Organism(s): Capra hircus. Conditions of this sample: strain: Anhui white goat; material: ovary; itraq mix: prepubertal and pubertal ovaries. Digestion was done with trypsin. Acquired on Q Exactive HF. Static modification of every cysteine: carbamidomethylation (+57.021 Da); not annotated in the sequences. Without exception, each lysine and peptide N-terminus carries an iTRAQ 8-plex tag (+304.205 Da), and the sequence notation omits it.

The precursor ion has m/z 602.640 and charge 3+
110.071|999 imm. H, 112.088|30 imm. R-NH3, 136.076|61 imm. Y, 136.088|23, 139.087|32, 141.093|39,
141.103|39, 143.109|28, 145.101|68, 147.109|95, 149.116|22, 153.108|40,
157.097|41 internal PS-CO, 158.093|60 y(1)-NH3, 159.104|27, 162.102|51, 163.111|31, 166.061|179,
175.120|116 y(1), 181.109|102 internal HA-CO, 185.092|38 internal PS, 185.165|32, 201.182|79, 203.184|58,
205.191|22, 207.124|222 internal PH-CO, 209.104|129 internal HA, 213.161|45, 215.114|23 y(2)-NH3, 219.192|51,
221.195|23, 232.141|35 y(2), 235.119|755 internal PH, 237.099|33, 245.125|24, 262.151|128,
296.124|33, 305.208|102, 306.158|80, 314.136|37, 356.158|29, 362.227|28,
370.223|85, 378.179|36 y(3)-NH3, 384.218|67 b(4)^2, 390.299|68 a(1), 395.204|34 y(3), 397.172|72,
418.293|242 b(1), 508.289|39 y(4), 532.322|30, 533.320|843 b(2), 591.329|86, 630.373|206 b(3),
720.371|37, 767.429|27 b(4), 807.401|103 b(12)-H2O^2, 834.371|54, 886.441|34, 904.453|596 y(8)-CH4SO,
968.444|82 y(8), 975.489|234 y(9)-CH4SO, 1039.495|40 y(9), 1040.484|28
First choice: IDPHAPSEM[+15.9949]LYGR
Reliability: confident
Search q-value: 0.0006
Observed mass: 1804.898 Da
Residues whose order the peaks leave open: P6-M9